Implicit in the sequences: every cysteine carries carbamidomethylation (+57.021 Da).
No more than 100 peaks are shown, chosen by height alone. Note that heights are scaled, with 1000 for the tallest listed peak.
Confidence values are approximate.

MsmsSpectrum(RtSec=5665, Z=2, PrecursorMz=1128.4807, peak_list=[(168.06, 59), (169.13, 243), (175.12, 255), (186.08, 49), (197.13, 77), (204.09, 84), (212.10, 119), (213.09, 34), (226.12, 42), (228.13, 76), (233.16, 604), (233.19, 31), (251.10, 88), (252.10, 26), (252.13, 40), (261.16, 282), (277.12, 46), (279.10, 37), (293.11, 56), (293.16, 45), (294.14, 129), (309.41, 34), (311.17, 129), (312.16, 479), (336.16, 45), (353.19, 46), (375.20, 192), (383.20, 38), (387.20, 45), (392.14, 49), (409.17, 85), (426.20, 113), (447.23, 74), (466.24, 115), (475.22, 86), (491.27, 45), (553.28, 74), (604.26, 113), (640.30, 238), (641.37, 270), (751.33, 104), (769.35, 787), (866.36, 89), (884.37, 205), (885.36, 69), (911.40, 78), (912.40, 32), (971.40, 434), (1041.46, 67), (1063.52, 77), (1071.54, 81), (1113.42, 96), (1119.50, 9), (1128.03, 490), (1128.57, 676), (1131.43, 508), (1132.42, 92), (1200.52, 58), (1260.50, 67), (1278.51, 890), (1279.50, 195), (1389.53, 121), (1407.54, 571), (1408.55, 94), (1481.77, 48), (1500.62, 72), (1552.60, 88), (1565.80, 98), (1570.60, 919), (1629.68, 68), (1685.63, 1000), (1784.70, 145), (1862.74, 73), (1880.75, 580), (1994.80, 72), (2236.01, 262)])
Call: FINPVDYEFCSDESSGSFR
Conf.: 0.99
Alternatives: none
PTMs: only the fixed ones | Molecular formula: C99H138N24O35S | Theoretical neutral mass: 2254.9477 Da | Bonds covered: 15 of 18 | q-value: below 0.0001
Fragment annotation: internal PV-CO 169.13; y1 175.12; internal PV 197.13; internal NP 212.10; internal IN 228.13; a2 233.16; internal DY-CO 251.10; b2 261.16; internal EF 277.12; internal DY 279.10; internal YE 293.11; internal NPV 311.17; internal PVD 312.16; b3 375.20; internal NPVD 426.20; y4 466.24; internal PVDY 475.22; y5 553.28; internal PVDYE 604.26; y6 640.30; y7-H2O 751.33; y7 769.35; y8-H2O 866.36; y8 884.37; y9 971.40; y10-H2O 1113.42; y10 1131.43; y11-H2O 1260.50; y11 1278.51; y11 M+1 1279.50; y12-H2O 1389.53; y12 1407.54; y12 M+1 1408.55; y13-H2O 1552.60; y13 1570.60; y14 1685.63; y15 1784.70

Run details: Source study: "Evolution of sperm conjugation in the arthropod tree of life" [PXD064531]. Recorded for this sample: organism: Cuerna striata; material: spermatostyles (pooled from several males); extract: SDS-PAGE gel slice, in-gel tryptic digest; fraction: gel slice 2. Digested with trypsin. The experiment used Orbitrap Fusion Lumos as its mass spectrometer.